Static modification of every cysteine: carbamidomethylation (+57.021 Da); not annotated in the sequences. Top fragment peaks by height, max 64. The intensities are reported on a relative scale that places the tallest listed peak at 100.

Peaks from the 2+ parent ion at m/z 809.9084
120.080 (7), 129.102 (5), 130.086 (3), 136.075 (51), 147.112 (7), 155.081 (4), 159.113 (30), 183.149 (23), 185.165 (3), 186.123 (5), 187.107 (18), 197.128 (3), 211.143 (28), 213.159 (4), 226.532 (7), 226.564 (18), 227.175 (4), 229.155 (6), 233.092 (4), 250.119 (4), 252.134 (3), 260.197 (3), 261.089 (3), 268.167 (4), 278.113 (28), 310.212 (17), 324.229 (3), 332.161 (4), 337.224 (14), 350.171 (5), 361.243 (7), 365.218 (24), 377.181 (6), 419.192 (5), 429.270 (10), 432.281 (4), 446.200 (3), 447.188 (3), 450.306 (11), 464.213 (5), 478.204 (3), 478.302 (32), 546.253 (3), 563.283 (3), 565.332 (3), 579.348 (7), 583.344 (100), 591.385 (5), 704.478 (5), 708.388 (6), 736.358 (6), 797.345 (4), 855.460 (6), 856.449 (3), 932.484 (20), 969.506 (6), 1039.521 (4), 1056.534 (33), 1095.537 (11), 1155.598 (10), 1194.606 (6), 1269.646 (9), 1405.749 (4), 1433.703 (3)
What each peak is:
- 147.11: y1+
- 260.20: y2+
- 361.24: y3+
- 432.28: y4+
- 579.35: y5+
- 708.39: y6+
- 855.46: y7+
- 969.51: y8+
- 1056.53: y9+
- 1155.60: y10+
- 1269.65: y11+
- 187.11: b2+
- 350.17: b3+
- 464.21: b4+
- 563.28: b5+
- 129.10: y1-H2O+
- 130.09: y1-NH3+
- 1039.52: y9-NH3+
- 332.16: b3-H2O+
- 446.20: b4-H2O+
- 447.19: b4-NH3+
- 546.25: b5-NH3+
- 159.11: a2+
- 377.18: internal VYN
- 120.08: imm(F)
- 136.08: imm(Y)
Hits: {"SVYNVSNFEFATIK": "very high"}
Modifications: none
Monoisotopic mass: 1617.8039 Da
Mass error: -1.0 ppm
Intensity explained: 36%
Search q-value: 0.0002
Organism: Fervidobacterium changbaicum
Stretches of unproven order: S1-V2
Further peaks fit a co-eluting peptide: IVPIVYPVGAEANFK, 2+, precursor 808.96. Ions: b2+ 213.16, b3+ 310.21, y7+ 736.36, y9+ 932.48, y11+ 1194.61

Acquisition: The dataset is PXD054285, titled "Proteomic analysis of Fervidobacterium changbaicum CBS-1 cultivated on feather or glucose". The sample under study is from Fervidobacterium changbaicum. Sample details: strain: CBS-1; genome: CP026721. Proteins were subjected to digestion with trypsin. For these measurements the instrument was Orbitrap Exploris 480.